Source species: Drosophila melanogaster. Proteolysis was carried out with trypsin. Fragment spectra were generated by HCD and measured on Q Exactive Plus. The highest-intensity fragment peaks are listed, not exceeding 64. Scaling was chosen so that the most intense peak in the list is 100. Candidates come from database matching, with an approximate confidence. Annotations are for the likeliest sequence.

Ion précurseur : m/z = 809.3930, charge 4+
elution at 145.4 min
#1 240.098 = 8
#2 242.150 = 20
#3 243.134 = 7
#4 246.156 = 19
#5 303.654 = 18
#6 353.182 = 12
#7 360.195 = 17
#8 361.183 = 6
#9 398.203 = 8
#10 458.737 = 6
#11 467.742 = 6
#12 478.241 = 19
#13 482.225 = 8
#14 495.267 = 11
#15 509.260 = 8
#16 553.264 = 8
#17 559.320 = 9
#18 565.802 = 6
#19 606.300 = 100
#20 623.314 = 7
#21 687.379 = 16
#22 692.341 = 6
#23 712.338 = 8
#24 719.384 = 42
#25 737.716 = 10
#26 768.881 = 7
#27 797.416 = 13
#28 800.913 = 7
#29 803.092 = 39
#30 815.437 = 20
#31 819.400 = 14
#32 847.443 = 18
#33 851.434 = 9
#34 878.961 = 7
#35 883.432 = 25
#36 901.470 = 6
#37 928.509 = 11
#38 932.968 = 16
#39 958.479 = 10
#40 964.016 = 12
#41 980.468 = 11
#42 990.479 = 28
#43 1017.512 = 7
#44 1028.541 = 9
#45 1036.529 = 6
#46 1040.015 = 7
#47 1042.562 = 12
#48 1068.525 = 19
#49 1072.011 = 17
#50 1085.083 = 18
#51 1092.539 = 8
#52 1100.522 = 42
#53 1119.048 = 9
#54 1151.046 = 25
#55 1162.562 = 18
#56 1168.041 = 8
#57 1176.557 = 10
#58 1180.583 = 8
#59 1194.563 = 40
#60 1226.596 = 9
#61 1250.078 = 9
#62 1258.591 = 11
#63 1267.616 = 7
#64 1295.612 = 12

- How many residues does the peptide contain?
  Number of residues: 29.

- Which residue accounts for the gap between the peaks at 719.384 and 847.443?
  The gap amounts to 128.059; the matching residue is glutamine (Q) at residue mass 128.059.

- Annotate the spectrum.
  692.341 → y6
712.338 → y12++
768.881 → y13++ +L
819.400 → y14++ +T
883.432 → y15++ +Q
932.968 → y16++ +V
990.479 → y17++ +D
1072.011 → y18++ +Y
1100.522 → y19++ +G
1151.046 → y20++ +T
1194.563 → y21++ +S
1258.591 → y22++ +Q
478.241 → b5
606.300 → b6 +Q
303.654 → b6++
719.384 → b7 +I
360.195 → b7++
847.443 → b8 +Q
467.742 → b9++ +S
1092.539 → b11 +TG
851.434 → y15-CH4SO++
958.479 → y17-CH4SO++
1040.015 → y18-CH4SO++
1068.525 → y19-CH4SO++
1119.048 → y20-CH4SO++
1162.562 → y21-CH4SO++
1226.596 → y22-CH4SO++
1250.078 → y22-NH3++
458.737 → b9-H2O++
1017.512 → b10-H2O
509.260 → b10-H2O++
242.150 → int QI
398.203 → int PTAQ

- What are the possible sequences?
  1. HAPTAQIQSTGYDVQTLIAEM[Oxidation]RDGM[Oxidation]NQVK [high]

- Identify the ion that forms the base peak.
  The peak at m/z 606.300 is b6: the first 6 residues (HAPTAQ), charge 1+.

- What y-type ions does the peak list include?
  y6, y12, y13, y14, y15, y16, y17, y18, y19, y20, y21 and y22.

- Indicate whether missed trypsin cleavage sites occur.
  Number missed: 1, directly after R22.

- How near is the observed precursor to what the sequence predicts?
  Error in ppm: -0.5 (calculated m/z 809.3934).